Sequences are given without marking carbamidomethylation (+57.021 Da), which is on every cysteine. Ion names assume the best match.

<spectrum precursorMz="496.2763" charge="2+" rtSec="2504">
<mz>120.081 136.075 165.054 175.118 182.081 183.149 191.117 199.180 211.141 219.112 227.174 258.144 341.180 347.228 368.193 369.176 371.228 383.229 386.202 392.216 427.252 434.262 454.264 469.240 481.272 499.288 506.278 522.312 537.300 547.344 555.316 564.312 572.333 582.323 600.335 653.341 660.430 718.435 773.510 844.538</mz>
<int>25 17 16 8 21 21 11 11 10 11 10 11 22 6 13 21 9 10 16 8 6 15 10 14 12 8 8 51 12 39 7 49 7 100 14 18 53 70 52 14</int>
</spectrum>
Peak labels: y_1 = 182.081, y_3 = 392.216, b_4 = 386.202, b_5 = 499.288, b_6 = 600.335, b_4-H2O = 368.193, b_4-NH3 = 369.176, b_5-H2O = 481.272, b_6-H2O = 582.323, internal SGL = 258.144, internal SGLL = 371.228, immonium Y = 136.075
ID: QSGLLTPIY
Confidence: firm
PTMs: none; Elemental formula: C46H74N10O14; Calculated mass: 990.5386 Da; Error: -0.6 ppm; Explained intensity: 30%; Bonds covered: 4 of 8; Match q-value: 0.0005

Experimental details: The sample analysed here came from Polytomella sp. SAG 198.80. Sample details: strain: SAG 198.80; material: cells; medium: HBP medium with butyrate (1 gC/L); time: exponential growth phase. Digestion: trypsin. Spectrometer: Q Exactive HF.